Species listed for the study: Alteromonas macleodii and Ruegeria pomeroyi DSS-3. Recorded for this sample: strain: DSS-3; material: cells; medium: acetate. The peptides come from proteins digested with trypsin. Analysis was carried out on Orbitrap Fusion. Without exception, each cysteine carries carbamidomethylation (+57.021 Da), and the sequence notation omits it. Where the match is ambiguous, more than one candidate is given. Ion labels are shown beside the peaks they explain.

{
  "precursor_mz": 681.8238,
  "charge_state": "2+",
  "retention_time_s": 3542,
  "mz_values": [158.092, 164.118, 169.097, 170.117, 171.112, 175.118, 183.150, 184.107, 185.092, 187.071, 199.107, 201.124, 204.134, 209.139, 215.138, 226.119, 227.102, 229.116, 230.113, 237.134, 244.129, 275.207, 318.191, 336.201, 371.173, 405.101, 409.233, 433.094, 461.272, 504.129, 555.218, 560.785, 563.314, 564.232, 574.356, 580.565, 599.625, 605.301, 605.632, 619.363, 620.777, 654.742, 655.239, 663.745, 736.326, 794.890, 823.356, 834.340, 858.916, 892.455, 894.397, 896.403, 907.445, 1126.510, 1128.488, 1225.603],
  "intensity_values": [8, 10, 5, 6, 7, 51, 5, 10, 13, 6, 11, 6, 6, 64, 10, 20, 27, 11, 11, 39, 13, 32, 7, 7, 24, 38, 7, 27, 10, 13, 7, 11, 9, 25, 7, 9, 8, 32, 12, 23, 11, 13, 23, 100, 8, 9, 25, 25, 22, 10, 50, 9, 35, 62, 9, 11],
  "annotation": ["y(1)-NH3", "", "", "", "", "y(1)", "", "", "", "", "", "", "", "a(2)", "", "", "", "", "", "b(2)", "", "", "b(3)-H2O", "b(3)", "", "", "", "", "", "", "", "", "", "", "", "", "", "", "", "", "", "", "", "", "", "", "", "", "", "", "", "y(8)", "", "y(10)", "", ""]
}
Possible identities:
* HVVMGCNGYLGR 90%
Mods: only the fixed ones
Molecular formula: C57H91N19O16S2
Source protein: Oxidoreductase, FAD-binding protein (SPOA0209, Q5LL20)
Organism: Ruegeria pomeroyi
Neutral mass: 1361.633 Da